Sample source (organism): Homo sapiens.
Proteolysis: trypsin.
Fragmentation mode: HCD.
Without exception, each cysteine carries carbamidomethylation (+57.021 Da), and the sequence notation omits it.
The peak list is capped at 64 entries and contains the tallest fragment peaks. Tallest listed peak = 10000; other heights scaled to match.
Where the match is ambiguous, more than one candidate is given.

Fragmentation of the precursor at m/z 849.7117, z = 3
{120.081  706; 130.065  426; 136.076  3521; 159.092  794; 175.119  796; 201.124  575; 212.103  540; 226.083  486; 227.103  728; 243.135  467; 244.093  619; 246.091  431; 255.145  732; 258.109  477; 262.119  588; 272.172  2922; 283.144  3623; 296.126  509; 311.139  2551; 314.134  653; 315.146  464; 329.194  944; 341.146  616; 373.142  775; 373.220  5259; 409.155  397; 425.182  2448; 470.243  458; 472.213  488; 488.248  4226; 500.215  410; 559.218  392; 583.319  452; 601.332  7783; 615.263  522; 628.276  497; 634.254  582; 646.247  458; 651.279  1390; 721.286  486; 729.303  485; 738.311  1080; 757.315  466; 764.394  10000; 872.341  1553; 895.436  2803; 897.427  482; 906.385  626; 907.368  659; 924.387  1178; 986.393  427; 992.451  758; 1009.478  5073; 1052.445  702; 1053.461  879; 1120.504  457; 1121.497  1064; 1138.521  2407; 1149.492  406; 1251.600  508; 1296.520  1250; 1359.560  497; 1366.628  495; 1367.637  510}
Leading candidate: YFNPESWQEDLENMYLDTPR (99%)
Modified residues: none
Formula: C114H159N27O38S
Share of listed intensity explained: 90%
Bond coverage: 17 of 19
Protein match: Platelet-derived growth factor D (PDGFD, Q9GZP0)
Residues: 226-245
Taxon: Homo sapiens
Explained peaks: [(120.081, "imm F"), (136.076, "imm Y"), (159.092, "imm W"), (175.119, "y1"), (212.103, "int NP"), (226.083, "int EN-H2O"), (227.103, "int PE"), (243.135, "int LE"), (244.093, "int EN"), (246.091, "int NM"), (255.145, "y2-NH3"), (258.109, "int QE"), (262.119, "int FN"), (272.172, "y2"), (283.144, "a2"), (296.126, "int PES-H2O"), (311.139, "b2"), (314.134, "int PES"), (315.146, "int WQ"), (341.146, "int NPE"), (373.220, "y3"), (409.155, "int NMY"), (425.182, "b3"), (488.248, "y4"), (500.215, "int PESW"), (559.218, "int WQED"), (583.319, "y5-H2O"), (601.332, "y5"), (628.276, "int PESWQ"), (634.254, "b5-NH3"), (651.279, "b5"), (721.286, "b6-NH3"), (738.311, "b6"), (757.315, "int PESWQE"), (764.394, "y6"), (895.436, "y7"), (906.385, "b7-H2O"), (907.368, "b7-NH3"), (924.387, "b7"), (992.451, "y8-NH3"), (1009.478, "y8"), (1052.445, "b8"), (1053.461, "y17-NH3++"), (1120.504, "y9-H2O"), (1121.497, "y9-NH3"), (1138.521, "y9"), (1251.600, "y10"), (1296.520, "b10"), (1366.628, "y11"), (1367.637, "y11 isotope")]